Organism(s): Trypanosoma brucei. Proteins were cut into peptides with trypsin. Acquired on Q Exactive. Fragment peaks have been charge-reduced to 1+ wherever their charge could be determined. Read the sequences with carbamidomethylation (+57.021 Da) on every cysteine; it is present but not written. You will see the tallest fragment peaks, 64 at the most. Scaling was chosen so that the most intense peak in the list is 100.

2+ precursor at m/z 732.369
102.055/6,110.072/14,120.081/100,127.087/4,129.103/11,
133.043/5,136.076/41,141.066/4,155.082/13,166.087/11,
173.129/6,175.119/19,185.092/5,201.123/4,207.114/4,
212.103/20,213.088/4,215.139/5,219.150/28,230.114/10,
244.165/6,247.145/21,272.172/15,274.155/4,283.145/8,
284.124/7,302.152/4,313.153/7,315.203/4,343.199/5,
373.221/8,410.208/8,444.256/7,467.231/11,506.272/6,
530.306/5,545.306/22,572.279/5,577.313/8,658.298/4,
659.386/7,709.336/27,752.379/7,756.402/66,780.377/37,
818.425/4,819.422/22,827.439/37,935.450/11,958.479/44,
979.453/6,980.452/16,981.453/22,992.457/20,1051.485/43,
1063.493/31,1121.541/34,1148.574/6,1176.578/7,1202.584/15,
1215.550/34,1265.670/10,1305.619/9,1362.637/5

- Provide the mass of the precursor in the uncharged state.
  The neutral mass is 1462.723 Da, from (m/z − 1.00728) × 2.

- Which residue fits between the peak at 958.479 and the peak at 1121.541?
  A difference of 163.062 is observed; it matches tyrosine (Y), residue mass 163.063.

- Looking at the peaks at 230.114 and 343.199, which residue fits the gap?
  The observed gap, 113.085, agrees with the residue mass of leucine or isoleucine (L/I), 113.084.

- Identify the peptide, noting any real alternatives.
  GTALYMAPEVAAGGR (99%)

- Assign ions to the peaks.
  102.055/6 imm(E),110.072/14 n/a,120.081/100 n/a,127.087/4 n/a,129.103/11 n/a,
133.043/5 n/a,136.076/41 imm(Y),141.066/4 b2-H2O,155.082/13 n/a,166.087/11 n/a,
173.129/6 n/a,175.119/19 y1,185.092/5 n/a,201.123/4 n/a,207.114/4 n/a,
212.103/20 b3-H2O,213.088/4 n/a,215.139/5 n/a,219.150/28 n/a,230.114/10 b3,
244.165/6 n/a,247.145/21 n/a,272.172/15 n/a,274.155/4 n/a,283.145/8 n/a,
284.124/7 n/a,302.152/4 n/a,313.153/7 n/a,315.203/4 a4,343.199/5 b4,
373.221/8 n/a,410.208/8 n/a,444.256/7 n/a,467.231/11 n/a,506.272/6 n/a,
530.306/5 y6,545.306/22 n/a,572.279/5 n/a,577.313/8 n/a,658.298/4 n/a,
659.386/7 n/a,709.336/27 n/a,752.379/7 n/a,756.402/66 y8,780.377/37 n/a,
818.425/4 n/a,819.422/22 n/a,827.439/37 y9,935.450/11 n/a,958.479/44 y10,
979.453/6 n/a,980.452/16 n/a,981.453/22 n/a,992.457/20 n/a,1051.485/43 n/a,
1063.493/31 n/a,1121.541/34 y11,1148.574/6 n/a,1176.578/7 n/a,1202.584/15 n/a,
1215.550/34 n/a,1265.670/10 n/a,1305.619/9 n/a,1362.637/5 n/a

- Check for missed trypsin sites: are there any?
  No.

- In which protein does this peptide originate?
  Protein kinase, putative (Tb11.01.5650, Q382D0), residues 1083 to 1097.